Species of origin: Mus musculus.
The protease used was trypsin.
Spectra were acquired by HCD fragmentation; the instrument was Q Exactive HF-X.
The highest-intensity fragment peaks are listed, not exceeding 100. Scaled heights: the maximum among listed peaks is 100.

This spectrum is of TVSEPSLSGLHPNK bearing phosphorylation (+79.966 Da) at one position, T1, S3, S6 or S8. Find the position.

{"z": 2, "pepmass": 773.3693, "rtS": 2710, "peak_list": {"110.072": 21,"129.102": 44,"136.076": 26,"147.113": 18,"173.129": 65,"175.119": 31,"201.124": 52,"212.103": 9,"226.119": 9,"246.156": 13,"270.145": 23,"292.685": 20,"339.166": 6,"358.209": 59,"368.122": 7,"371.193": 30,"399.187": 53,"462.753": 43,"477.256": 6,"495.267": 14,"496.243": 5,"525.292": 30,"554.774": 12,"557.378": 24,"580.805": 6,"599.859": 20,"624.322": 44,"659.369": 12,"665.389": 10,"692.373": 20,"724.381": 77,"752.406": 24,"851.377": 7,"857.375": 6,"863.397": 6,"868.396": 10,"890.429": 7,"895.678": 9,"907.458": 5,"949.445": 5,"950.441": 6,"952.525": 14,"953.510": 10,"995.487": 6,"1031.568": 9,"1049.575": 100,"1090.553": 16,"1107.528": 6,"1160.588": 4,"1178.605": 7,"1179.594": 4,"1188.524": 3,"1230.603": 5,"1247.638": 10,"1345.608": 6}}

Modification at S3 explains b2 at 201.124 and y12 at 1345.608; modification at T1 does not. The evidence from y10 2+ at 525.292, y9 at 952.525 and y10 at 1049.575 fits S3 and not S6. S3, not S8, is consistent with y10 2+ at 525.292, y7 at 752.406 and y10 at 1049.575. The answer is S3, corresponding to TVS(+79.97)EPSLSGLHPNK.

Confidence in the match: firm, 99%
Ions assigned: 1049.575 -> y10, 724.381 -> p-H3PO4 2+, 173.129 -> a2, 358.209 -> y3, 399.187 -> b4-H3PO4, 201.124 -> b2, 129.102 -> y1-H2O, 624.322 -> y12-H3PO4 2+, 525.292 -> y10 2+, 752.406 -> y7, 270.145 -> b3-H3PO4, 110.072 -> H immonium, 147.113 -> y1, 1090.553 -> b11-H3PO4, 952.525 -> y9, 495.267 -> y4, 1247.638 -> y12-H3PO4, 1031.568 -> y10-H2O, 212.103 -> int PN, 368.122 -> b3, 477.256 -> y4-H2O, 1345.608 -> y12, 580.805 -> y11-H2O 2+, 496.243 -> b5-H3PO4, 1188.524 -> b11